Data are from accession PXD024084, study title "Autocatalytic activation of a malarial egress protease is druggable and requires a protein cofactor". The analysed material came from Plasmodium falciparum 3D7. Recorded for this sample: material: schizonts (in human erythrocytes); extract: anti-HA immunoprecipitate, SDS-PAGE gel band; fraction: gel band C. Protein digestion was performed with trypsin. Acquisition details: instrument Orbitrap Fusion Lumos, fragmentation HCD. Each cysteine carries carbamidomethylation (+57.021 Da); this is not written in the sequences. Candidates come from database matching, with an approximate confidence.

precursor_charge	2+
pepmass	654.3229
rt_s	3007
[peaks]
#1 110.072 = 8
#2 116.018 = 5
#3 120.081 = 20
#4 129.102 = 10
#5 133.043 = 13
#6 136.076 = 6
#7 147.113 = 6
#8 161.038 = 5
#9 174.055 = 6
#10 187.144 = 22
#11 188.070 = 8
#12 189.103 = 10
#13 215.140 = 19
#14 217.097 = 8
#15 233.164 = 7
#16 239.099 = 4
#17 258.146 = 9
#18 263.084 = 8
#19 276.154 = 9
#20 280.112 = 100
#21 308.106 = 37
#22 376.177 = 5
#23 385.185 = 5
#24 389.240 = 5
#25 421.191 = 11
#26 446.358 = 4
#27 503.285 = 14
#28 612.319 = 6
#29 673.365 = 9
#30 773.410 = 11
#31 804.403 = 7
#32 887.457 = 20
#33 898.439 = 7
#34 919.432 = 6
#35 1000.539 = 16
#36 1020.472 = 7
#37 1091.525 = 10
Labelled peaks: y1 147.113; y2 276.154; y3 389.240; y4 503.285; y7 773.410; y8 887.457; y9 1000.539; b2 308.106; b3 421.191; y1-H2O 129.102; y2-H2O 258.146; a1 133.043; a2 280.112; int(NGNV) 385.185; immonium F 120.081
ID: CFLNGNVNIEK
Match probability: 0.99
Modified residues: only the fixed ones
Intensity explained: 62%
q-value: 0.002
Neutral mass: 1306.631 Da
Peptide ends: one end was not made by the enzyme